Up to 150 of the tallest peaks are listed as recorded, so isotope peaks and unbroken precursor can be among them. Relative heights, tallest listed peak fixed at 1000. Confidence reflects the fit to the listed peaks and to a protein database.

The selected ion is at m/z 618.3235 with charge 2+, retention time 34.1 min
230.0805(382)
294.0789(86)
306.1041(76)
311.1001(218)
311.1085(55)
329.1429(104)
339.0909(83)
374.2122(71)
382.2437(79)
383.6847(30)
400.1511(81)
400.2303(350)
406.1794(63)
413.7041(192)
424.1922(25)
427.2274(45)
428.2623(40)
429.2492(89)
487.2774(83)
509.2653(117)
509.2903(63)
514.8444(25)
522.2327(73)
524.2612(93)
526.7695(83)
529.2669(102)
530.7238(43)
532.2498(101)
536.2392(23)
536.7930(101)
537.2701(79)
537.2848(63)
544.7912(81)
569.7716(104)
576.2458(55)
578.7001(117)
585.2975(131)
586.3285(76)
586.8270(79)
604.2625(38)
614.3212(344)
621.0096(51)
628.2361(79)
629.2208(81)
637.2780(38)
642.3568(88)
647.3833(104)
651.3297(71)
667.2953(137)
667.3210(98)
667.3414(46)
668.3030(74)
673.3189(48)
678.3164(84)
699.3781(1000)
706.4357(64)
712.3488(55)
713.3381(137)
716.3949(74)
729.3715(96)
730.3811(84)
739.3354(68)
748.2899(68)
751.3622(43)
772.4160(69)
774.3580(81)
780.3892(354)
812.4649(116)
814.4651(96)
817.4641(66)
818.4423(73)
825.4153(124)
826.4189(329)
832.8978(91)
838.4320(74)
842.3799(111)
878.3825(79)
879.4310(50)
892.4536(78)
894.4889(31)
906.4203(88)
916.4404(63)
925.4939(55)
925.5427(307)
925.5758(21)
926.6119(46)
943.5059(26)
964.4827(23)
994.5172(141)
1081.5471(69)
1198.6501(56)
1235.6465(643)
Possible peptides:
* YM[Oxidation]LIGIEPQR (99%)
Mods: oxidation on M2
Molecular formula: C55H90N14O16S
Theoretical neutral mass: 1234.6380 Da
Explained intensity: 31%
Bonds covered: 7 of 9
Protein match: Arginine N-succinyltransferase, beta chain (CCNA_01678, A0A0H3CA03)
Position in protein: 145-154
Species: Caulobacter vibrioides
Neutral mass: 1234.632 Da
Order taken from the database: P8-R10
Ions assigned:
- 699.3781: y6
- 1235.6465: precursor
- 400.2303: y3
- 925.5427: y8
- 812.4649: y7
- 529.2669: y4
- 536.7930: y9^2
- 642.3568: y5
- 537.2701: b4
- 586.8270: precursor-CH4SO^2 M+1
- 586.3285: precursor-CH4SO^2
- 374.2122: internal-M[Oxidation]LI
- 406.1794: b3-H2O
- 311.1085: b2
- 424.1922: b3

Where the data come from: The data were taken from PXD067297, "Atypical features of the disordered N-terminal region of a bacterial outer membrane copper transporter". The biological source of the sample is Caulobacter vibrioides NA1000. Experimental condition: strain: NA1000; medium: PYE. Protease used: trypsin. The data come from timsTOF Pro.